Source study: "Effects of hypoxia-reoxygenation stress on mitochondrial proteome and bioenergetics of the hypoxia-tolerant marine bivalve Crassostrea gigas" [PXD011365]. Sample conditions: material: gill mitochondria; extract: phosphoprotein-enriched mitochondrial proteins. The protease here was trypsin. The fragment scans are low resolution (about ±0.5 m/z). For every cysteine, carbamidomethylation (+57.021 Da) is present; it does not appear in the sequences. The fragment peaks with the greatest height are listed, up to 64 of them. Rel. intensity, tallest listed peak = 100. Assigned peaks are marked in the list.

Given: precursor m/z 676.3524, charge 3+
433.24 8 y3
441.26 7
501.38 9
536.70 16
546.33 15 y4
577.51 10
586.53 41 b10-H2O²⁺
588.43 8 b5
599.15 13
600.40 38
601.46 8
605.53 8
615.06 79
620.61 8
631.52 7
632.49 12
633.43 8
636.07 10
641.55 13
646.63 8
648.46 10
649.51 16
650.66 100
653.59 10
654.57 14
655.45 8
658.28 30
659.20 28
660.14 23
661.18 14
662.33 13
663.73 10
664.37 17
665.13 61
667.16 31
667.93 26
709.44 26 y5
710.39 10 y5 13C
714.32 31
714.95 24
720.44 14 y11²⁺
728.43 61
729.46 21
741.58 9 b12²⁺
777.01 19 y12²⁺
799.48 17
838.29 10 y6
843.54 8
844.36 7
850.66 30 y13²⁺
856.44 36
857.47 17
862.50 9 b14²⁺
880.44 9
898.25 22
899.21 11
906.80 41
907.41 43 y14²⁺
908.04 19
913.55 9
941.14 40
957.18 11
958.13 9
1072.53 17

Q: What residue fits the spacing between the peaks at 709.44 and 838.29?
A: Between the peaks lies a gap of 128.85, matching glutamate (E), for which the residue mass is 129.04.

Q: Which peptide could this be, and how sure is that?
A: ITLFLKEDQTEYLEER (secure)

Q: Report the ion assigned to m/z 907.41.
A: Identity of m/z 907.41: y14²⁺ - the last 14 residues (LFLKEDQTEYLEER), charge 2+.